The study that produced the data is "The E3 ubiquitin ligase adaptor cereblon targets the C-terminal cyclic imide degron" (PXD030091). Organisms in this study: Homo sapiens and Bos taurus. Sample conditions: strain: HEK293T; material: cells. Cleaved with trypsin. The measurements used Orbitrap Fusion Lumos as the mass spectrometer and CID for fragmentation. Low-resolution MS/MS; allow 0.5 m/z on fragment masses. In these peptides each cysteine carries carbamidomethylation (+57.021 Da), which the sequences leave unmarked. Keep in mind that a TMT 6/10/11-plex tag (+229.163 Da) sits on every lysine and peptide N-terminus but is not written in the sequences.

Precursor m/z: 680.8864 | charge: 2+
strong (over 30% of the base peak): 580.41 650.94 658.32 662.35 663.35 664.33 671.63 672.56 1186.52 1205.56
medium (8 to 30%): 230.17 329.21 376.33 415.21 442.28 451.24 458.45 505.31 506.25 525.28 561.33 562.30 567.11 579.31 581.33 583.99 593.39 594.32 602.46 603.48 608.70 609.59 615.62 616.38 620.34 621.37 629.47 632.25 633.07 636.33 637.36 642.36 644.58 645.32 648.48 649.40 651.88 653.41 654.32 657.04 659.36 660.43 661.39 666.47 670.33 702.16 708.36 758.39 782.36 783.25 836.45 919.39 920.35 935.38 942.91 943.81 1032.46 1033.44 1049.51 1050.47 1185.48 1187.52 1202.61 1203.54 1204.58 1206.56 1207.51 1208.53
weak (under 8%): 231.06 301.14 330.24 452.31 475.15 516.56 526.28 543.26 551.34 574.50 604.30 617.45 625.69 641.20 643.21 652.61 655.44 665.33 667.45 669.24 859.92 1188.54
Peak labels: 525.28 -> y4+, 653.41 -> y5+, 782.36 -> y6+, 919.39 -> y7+, 1032.46 -> y8+, 329.21 -> b1+, 442.28 -> b2+, 579.31 -> b3+, 708.36 -> b4+, 836.45 -> b5+, 1049.51 -> b7+, 1186.52 -> b8+, 561.33 -> b3-H2O+, 301.14 -> a1+, 551.34 -> a3+, 671.63 -> parent-H2O++, 526.28 -> y4+ isotope, 654.32 -> y5+ isotope, 783.25 -> y6+ isotope, 920.35 -> y7+ isotope, 1033.44 -> y8+ isotope, 1187.52 -> b8+ isotope
Proposed sequence: VIHEQVNHR (prob. 99%)
Theoretical neutral mass: 1359.7574 Da
Mass error: +0.6 ppm
Share of listed intensity explained: 23%
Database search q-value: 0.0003
Precursor neutral mass: 1359.758 Da
Order not shown by the fragments: V6-N7